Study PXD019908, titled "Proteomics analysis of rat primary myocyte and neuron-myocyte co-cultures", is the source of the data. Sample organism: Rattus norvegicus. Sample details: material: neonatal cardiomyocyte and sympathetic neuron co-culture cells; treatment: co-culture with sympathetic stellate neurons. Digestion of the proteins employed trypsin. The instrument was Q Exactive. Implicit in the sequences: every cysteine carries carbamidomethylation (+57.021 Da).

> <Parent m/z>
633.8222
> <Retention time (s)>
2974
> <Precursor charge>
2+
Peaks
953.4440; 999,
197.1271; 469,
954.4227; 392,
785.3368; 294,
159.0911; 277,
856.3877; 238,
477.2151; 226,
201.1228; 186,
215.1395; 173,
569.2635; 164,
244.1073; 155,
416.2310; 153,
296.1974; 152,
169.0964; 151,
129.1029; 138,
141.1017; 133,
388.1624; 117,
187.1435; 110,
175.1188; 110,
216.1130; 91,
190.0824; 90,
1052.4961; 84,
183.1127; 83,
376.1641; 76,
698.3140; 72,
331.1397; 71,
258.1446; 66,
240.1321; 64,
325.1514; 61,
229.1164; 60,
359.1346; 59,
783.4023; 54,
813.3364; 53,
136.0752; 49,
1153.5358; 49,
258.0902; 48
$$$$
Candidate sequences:
#1 ITVPASEGSSYR: fairly high, 90%
Modified residues: none; Chemical formula: C54H87N15O20; Bonds covered: 8 of 11; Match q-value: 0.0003; Protein's organism: Rattus norvegicus; Observed mass: 1265.630 Da; Stretches of unproven order: G8-Y11
Labelled peaks:
- 136.0752: immonium Y
- 141.1017: internal-PA-28
- 169.0964: internal-PA
- 175.1188: y1
- 183.1127: internal-TV-18
- 187.1435: a2
- 197.1271: b2-18
- 201.1228: internal-TV
- 215.1395: b2
- 296.1974: b3-18
- 477.2151: y9^2
- 569.2635: y5
- 698.3140: y6
- 785.3368: y7
- 856.3877: y8
- 953.4440: y9
- 1052.4961: y10
- 1153.5358: y11